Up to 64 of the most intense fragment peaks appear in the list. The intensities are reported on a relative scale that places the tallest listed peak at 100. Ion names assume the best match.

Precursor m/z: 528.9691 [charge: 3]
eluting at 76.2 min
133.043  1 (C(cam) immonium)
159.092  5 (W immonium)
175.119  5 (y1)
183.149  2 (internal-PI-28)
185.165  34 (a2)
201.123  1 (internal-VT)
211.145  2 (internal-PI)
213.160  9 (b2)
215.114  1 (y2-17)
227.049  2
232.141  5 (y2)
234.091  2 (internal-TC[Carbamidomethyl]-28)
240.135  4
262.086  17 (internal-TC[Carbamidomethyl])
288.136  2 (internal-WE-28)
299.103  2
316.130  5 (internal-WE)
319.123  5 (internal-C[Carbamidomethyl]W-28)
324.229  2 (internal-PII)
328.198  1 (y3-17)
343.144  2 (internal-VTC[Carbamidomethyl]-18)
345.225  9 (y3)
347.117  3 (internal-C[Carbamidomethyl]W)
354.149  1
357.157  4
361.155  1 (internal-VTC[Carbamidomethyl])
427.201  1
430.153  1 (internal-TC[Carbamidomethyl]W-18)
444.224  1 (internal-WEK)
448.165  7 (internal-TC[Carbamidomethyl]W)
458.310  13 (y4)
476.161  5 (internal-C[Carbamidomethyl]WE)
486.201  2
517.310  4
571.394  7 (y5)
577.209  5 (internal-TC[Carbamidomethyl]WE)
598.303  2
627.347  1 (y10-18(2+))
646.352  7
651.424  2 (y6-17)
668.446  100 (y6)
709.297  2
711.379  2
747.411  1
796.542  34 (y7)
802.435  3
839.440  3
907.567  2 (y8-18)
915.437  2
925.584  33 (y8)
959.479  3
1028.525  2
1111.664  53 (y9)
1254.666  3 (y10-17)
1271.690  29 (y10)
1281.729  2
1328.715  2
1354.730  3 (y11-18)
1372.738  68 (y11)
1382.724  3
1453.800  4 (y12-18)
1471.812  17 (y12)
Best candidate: LVTC[Carbamidomethyl]WEKPIIIGR (firm, 99%)
Precursor mass error: -0.2 ppm
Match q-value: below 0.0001
Protein match: Isocitrate dehydrogenase [NADP] (g.34857, A0A1B6GLY1)
Order not fixed by the main ion series: none
Further peaks fit a co-eluting peptide: VHFVDLAGVETIQR, charge 3, m/z 528.62; its peaks: 517.310 (y4), 598.303 (b5), 646.352 (y5), 711.379 (b6), 839.440 (b8)

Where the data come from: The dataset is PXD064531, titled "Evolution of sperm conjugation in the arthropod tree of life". Sample details: organism: Cuerna striata; material: spermatostyles (pooled from several males); extract: SDS-PAGE gel slice, in-gel tryptic digest; fraction: gel slice 2. The protease used was trypsin. The peptides were measured on Orbitrap Fusion Lumos.